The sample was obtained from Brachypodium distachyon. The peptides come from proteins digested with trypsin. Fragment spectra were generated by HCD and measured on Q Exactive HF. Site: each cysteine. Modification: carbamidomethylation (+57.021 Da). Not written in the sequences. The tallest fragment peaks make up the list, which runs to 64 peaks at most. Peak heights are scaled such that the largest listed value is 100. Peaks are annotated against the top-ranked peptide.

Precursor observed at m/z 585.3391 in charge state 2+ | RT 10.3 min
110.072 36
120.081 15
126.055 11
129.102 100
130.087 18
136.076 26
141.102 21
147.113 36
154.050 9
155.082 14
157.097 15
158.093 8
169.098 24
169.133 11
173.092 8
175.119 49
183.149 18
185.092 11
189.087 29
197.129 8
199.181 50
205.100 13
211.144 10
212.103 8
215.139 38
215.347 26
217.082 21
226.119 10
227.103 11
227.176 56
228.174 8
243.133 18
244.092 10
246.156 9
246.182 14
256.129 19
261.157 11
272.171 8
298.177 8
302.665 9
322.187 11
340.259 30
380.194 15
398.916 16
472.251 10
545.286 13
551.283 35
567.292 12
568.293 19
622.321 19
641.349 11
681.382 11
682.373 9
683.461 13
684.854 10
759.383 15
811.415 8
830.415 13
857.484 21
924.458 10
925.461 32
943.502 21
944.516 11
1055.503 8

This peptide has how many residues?
Number of residues: 11.

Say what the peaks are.
147.113 -> y1 | 551.283 -> y5 | 622.321 -> y6 | 759.383 -> y7 | 380.194 -> y7^2+ | 830.415 -> y8 | 943.502 -> y9 | 472.251 -> y9^2+ | 227.176 -> b2 | 340.259 -> b3 | 129.102 -> y1-H2O | 130.087 -> y1-NH3 | 199.181 -> a2 | 256.129 -> internal APS | 322.187 -> internal LAH | 110.072 -> imm(H) | 136.076 -> imm(Y)

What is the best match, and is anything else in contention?
IILAHAPSGYK, probability 99%

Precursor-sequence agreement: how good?
From the calculated m/z, 585.3375, an error of +2.7 ppm follows.

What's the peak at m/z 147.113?
m/z 147.113 = y1; the last residue (K), charge 1+.

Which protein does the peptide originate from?
Protein pelota homolog (LOC100821881, I1J2W5), residues 240 to 250.

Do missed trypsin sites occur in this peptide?
No site was missed.